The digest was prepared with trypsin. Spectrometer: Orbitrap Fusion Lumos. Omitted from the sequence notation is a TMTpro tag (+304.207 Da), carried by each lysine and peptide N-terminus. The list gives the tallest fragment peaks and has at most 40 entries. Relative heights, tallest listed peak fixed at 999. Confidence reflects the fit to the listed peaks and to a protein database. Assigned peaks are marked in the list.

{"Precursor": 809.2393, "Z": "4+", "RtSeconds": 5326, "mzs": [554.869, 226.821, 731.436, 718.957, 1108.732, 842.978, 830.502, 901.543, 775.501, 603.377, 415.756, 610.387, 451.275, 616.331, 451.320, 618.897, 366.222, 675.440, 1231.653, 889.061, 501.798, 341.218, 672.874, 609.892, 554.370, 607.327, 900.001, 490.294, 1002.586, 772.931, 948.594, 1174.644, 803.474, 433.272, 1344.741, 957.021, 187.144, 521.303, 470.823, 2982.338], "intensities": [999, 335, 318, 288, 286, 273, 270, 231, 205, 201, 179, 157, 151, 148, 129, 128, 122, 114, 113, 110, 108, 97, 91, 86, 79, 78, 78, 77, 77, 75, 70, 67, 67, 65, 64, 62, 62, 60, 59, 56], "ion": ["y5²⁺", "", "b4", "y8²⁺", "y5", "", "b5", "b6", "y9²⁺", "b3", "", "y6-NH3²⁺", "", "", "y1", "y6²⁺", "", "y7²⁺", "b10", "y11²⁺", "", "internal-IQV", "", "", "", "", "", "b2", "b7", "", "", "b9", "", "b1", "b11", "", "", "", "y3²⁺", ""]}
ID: QGIQVATGDGILNLLSLQPAGKK - very high
Modifications: only the fixed ones
Precursor mass error: -1.5 ppm
Bonds covered: 18 of 22
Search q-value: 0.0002
Measured neutral mass: 3232.928 Da